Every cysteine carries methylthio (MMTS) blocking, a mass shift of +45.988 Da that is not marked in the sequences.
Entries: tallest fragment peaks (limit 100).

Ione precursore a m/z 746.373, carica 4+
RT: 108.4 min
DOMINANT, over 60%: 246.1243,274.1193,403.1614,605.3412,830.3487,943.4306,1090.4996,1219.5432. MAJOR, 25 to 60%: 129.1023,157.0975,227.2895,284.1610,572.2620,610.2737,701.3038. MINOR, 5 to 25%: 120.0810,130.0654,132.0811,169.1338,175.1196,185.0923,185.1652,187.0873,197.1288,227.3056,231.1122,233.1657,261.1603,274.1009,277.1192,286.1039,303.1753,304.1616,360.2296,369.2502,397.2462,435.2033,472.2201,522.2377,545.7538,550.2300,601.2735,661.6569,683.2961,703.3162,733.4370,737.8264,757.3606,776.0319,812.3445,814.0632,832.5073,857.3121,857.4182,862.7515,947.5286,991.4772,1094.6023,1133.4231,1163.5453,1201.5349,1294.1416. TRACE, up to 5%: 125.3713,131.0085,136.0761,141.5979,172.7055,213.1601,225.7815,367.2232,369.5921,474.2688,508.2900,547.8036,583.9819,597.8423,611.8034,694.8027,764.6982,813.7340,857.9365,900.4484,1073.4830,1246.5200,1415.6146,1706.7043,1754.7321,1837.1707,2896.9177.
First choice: SPVIFIGTGEHMDEFEVFDVKPFVSR
Confidence: 0.99
Close rivals: none
Modified residues: none
Molecular formula: C138H204N32O40S
Backbone bonds with an ion: 15 of 25
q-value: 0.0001
Fragment ions:
mz,ion
605.3412,y5
284.1610,b3
157.0975,a2
120.0810,immonium F
185.0923,b2
1094.6023,y9
175.1196,y1
733.4370,y6
862.7515,y22³⁺
776.0319,y20³⁺
1163.5453,y20²⁺
832.5073,y7
991.4772,y16²⁺
757.3606,b14²⁺
397.2462,b4
369.2502,a4
360.2296,internal VIF
303.1753,y5²⁺
947.5286,y8
857.4182,y14²⁺
508.2900,y4
900.4484,y23³⁺
367.2232,y6²⁺
547.8036,y9²⁺
474.2688,y8²⁺
813.7340,y21³⁺

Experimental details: Origin (species): Arabidopsis thaliana. Recorded for this sample: strain: Col-0; material: seedlings, 7-day-old; extract: streptavidin pull-down of biotinylated proteins, on-bead trypsin digest. The peptides result from digestion with trypsin. Instrument = Orbitrap Exploris 480; fragmentation = HCD.